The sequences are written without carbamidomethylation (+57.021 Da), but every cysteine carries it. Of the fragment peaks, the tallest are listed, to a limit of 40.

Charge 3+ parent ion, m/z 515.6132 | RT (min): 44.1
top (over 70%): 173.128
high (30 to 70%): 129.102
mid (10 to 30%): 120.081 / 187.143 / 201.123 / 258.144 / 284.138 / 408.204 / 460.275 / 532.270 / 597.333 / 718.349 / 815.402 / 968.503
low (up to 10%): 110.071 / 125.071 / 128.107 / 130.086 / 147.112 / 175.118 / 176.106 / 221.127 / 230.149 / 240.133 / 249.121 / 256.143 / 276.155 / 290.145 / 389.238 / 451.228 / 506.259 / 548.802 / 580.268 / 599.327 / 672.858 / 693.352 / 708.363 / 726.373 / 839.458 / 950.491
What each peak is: H immonium (110.071), F immonium (120.081), y1-18 (129.102), y1-17 (130.086), y1 (147.112), a2 (173.128), b2 (201.123), FT-28 internal (221.127), TK internal (230.149), FT internal (249.121), y2-18 (258.144), y2 (276.155), y3 (389.238), LEHA internal (451.228), y4 (460.275), FTKE internal (506.259), y9^2 (548.802), y5 (597.333), y10^2 (599.327), y11^2 (672.858), y6-18 (708.363), y6 (726.373), y7 (839.458), y8-18 (950.491), y8 (968.503)
Top candidate: SLFTKELEHALEK
Assignment confidence: firm
Modifications: none | Elemental formula: C70H113N17O22 | Matched intensity: 67% | Protein match: Porphobilinogen deaminase (HMBS, P08397) | Protein positions: 75-87 | Organism: Homo sapiens | Stretches of unproven order: S1-L2

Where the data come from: Biological source: Homo sapiens. Cleaved with trypsin. The peptide ions were fragmented by HCD.